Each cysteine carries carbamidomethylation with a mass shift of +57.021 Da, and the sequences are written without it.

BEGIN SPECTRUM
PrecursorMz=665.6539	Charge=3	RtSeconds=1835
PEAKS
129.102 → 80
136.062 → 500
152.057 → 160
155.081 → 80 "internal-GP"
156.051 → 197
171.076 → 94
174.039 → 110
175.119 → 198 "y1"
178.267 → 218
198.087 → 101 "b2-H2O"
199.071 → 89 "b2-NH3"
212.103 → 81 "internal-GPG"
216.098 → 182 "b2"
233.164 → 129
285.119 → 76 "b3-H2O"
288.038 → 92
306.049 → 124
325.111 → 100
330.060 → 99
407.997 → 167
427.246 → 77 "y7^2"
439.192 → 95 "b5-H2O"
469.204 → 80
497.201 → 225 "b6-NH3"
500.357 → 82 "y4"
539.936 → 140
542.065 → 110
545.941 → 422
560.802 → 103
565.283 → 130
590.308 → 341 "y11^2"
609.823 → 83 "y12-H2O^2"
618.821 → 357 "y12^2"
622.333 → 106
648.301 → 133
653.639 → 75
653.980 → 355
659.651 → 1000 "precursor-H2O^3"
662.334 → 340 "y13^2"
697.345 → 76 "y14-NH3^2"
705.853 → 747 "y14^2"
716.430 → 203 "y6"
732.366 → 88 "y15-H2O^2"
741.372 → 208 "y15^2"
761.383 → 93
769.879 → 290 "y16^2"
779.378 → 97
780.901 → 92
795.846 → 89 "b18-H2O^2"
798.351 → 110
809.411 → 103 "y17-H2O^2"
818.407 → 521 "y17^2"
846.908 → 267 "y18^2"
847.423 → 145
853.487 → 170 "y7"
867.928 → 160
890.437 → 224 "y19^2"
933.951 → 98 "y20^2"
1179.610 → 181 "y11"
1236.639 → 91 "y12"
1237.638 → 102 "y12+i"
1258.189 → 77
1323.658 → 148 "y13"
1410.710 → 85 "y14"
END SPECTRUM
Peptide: QSSGPGASSGPGGDHSELIVR, almost certain
Molecular formula: C81H131N27O32 | Theoretical neutral mass: 1993.9453 Da | Intensity explained: 61% | Backbone bonds with an ion: 14 of 20 | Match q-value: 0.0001 | Protein: Isoform 2 of Elongation factor 1-delta (Eef1d, P57776-2) | Neutral mass: 1993.940 Da

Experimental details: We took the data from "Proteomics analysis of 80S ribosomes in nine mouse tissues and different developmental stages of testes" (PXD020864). The material is from Mus musculus. The sample: material: liver; time: adult; extract: 80S ribosome (monosome) proteins. The sample was digested using trypsin. Run on Orbitrap Fusion Lumos, fragmented with HCD.